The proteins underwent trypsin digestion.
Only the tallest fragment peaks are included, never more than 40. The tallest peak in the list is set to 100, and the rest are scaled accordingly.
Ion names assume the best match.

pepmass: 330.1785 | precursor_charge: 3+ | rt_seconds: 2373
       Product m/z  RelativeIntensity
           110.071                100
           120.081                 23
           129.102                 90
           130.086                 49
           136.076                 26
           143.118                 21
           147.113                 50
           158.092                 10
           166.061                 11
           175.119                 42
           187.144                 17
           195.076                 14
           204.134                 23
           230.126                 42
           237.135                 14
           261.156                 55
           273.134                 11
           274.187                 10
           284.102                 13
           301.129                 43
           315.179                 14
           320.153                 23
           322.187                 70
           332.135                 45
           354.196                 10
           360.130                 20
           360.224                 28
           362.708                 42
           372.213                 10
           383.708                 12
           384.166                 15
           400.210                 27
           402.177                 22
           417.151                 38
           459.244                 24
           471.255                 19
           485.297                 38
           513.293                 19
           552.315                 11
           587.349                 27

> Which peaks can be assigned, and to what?
y1 +K (147.113) | y2 +G (204.134) | y3 +G (261.156) | y4 +V (360.224) | y6 +VQ (587.349) | y7++ +H (362.708) | b3 +TYH (402.177) | y1-H2O (129.102) | y1-NH3 (130.086) | y5-NH3 (471.255) | y7-NH3++ (354.196) | b3-H2O (384.166) | immonium H (110.071) | immonium Y (136.076)

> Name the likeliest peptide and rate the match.
TYHVQVGGK [99%]